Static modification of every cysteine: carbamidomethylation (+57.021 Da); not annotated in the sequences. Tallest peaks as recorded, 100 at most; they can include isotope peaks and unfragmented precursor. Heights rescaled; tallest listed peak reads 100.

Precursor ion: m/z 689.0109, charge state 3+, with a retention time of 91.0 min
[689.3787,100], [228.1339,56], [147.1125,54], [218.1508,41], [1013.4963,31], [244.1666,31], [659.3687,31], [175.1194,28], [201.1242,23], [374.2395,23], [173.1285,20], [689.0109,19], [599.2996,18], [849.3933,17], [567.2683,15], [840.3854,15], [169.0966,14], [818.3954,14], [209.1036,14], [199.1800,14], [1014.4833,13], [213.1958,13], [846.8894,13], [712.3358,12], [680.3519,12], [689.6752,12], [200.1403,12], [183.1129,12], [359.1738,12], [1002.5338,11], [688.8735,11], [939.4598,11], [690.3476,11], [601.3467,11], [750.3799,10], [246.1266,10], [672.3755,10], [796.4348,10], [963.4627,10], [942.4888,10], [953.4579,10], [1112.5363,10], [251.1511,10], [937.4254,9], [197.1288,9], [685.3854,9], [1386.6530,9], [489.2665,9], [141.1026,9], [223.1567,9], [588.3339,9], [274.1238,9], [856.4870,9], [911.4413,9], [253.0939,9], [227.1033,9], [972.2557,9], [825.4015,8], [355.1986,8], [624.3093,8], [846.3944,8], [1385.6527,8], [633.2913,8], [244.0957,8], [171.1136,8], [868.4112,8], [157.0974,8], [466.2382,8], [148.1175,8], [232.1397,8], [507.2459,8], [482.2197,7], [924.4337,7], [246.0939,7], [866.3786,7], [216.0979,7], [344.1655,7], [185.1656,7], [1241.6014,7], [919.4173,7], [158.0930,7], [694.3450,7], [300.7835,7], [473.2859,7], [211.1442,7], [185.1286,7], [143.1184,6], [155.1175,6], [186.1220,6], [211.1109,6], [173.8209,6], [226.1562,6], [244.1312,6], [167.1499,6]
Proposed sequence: INMAHLCIVGCHAVN[+0.9840]GVAK
Estimated probability: 0.99
Elemental formula: C87H145N27O25S3
Matched intensity: 46%
Bonds covered: 15 of 18
Protein match: Glycogen phosphorylase, liver form (Pygl, P09811)
Position in protein: 440-458
Species: Rattus norvegicus
Neutral mass: 2064.011 Da
Stretches of unproven order: I1-N2, G10-C11, G16-V17
Ions assigned: AV-CO internal 143.1184, y1 147.1125, y1 M+1 148.1175, VG internal 157.0974, AV internal 171.1136, a2 200.1403, y2-NH3 201.1242, AH internal 209.1036, b2-NH3 211.1109, y2 218.1508, HL-CO internal 223.1567, b2 228.1339, LC-CO internal 246.1266, HL internal 251.1511, LC internal 274.1238, b3 359.1738, y4 374.2395, AHLC internal 482.2197, y5 489.2665, y10++ 507.2459, b5 567.2683, y6 588.3339, y7 659.3687, b6 680.3519, p+++ 689.0109, y8 796.4348, y15++ 818.3954, b7 840.3854, b15++ 846.3944, b15++ M+1 846.8894, b16-NH3++ 866.3786, b17++ 924.4337, b8 953.4579, y10 1013.4963, y11 1112.5363, y13 1385.6527, y13 M+1 1386.6530

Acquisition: The analysed material came from Rattus norvegicus. The sample: strain: Sprague-Dawley; material: liver; treatment: none (standard diet alone); dose: 0 mg/kg body weight; medium: standard diet; time: 12 weeks. The enzyme used for digestion was trypsin. Peptides were fragmented with HCD and the spectra were recorded on Q Exactive.